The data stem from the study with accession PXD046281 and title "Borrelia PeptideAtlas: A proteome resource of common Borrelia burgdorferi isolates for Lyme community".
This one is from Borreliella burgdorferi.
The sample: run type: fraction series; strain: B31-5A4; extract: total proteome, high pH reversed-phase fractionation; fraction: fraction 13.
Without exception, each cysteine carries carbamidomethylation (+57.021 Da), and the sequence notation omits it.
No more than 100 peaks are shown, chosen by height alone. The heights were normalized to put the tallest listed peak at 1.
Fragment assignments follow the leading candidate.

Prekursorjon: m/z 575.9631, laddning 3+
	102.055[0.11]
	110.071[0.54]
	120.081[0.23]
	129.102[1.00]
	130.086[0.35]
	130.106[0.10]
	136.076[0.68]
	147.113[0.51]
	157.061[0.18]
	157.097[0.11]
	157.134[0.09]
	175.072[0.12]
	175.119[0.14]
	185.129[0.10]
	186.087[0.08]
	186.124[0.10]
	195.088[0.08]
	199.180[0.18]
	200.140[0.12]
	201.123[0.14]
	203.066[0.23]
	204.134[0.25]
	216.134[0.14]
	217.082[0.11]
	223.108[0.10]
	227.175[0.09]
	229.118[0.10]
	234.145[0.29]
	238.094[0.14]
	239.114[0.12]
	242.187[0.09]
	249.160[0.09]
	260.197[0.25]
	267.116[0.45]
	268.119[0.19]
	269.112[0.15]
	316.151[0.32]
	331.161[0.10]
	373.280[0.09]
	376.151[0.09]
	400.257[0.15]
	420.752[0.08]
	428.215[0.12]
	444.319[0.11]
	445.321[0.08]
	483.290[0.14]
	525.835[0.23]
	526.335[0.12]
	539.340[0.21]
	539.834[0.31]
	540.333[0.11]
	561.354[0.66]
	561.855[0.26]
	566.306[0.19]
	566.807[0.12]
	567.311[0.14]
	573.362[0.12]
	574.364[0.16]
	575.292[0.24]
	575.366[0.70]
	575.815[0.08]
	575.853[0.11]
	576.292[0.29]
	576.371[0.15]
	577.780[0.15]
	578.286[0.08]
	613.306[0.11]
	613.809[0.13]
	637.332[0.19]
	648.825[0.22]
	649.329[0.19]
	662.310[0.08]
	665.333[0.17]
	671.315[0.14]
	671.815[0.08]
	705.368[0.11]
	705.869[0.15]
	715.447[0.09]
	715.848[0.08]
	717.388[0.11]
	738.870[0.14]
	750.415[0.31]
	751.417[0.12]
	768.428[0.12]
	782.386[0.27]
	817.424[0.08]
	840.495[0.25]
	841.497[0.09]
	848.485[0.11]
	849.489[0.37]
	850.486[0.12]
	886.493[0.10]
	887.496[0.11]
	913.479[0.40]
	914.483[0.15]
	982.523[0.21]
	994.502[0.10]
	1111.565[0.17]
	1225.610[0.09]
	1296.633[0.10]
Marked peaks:
y1 +K	147.11
y2 +I	260.20
y3 +I	373.28
y6 +NT[Phospho]N	782.39
y10²⁺	613.81
b2 +KG	186.12
y1-H2O	129.10
y1-NH3	130.09
y2-H2O	242.19
y14-H3PO4²⁺	750.42
Imm-Y	136.08
y1-H2O 13C	130.11
Peptide matches:
#1 KGKN[Deamidated]AIAPYNT[Phospho]NIIK [tentative]
#2 KGKN[Deamidated]AIAPY[Phospho]NTNIIK [doubtful]
#3 KGKNAIAPYNT[Phospho]N[Deamidated]IIK [doubtful]
#4 KGKNAIAPYN[Deamidated]T[Phospho]NIIK [doubtful]
Positional isomers that this scan does not fully resolve.